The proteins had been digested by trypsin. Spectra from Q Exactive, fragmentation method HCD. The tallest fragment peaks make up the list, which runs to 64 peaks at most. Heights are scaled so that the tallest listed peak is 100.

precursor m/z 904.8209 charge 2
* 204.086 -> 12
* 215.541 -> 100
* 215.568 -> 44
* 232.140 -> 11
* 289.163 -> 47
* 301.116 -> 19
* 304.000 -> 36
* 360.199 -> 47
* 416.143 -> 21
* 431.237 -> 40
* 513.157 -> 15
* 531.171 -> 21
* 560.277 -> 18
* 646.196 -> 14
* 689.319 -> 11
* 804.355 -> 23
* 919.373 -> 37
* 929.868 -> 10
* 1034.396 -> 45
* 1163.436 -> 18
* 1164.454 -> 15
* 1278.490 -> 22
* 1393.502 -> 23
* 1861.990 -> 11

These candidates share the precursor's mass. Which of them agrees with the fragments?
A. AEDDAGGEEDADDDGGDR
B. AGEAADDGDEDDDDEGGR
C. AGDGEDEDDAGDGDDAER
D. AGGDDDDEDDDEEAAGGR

It's D: AGGDDDDEDDDEEAAGGR. A count of matched b and y ions gives 0 for A, 2 for B, 1 for C and 16 for D.

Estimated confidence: 99%
Peak labels: 232.140 (y2), 289.163 (y3), 360.199 (y4), 431.237 (y5), 560.277 (y6), 689.319 (y7), 804.355 (y8), 919.373 (y9), 1034.396 (y10), 1163.436 (y11), 1278.490 (y12), 1393.502 (y13), 301.116 (b4), 416.143 (b5), 531.171 (b6), 646.196 (b7), 513.157 (b6-H2O)